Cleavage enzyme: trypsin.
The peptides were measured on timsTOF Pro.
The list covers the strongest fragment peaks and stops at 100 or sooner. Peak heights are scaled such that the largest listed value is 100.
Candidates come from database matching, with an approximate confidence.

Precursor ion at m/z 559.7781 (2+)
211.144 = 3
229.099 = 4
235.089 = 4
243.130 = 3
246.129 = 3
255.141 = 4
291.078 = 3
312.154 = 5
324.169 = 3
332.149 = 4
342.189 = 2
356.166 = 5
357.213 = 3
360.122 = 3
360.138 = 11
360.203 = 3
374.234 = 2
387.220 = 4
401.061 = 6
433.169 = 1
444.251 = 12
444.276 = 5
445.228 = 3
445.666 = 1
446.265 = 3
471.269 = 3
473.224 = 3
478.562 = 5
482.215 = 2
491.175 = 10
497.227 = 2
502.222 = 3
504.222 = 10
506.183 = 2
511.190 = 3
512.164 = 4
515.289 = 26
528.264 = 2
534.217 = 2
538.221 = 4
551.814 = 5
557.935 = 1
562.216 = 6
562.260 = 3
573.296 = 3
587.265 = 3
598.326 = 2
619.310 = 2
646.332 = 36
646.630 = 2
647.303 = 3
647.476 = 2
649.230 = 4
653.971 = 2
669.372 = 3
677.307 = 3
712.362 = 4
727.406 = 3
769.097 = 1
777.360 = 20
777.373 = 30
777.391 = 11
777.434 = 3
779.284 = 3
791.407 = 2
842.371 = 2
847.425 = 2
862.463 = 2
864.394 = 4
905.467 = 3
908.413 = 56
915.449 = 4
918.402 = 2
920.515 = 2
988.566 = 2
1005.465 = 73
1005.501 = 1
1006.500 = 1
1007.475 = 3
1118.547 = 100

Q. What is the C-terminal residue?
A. Residue: arginine (R).

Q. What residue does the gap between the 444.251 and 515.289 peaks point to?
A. A difference of 71.038 is observed; it matches alanine (A), residue mass 71.037.

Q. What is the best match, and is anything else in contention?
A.
#1 LPMMMAAPTR: 99%

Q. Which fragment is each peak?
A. 211.14 [b2] | 229.10 [internal PM] | 360.14 [internal PMM] | 444.25 [y4] | 445.23 [a4] | 473.22 [b4] | 515.29 [y5] | 562.22 [internal PMMMA] | 646.33 [y6] | 777.37 [y7] | 908.41 [y8] | 1005.47 [y9] | 1118.55 [precursor]

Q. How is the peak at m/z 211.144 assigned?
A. Identity of m/z 211.144: b2 - the first 2 residues (LP), charge 1+.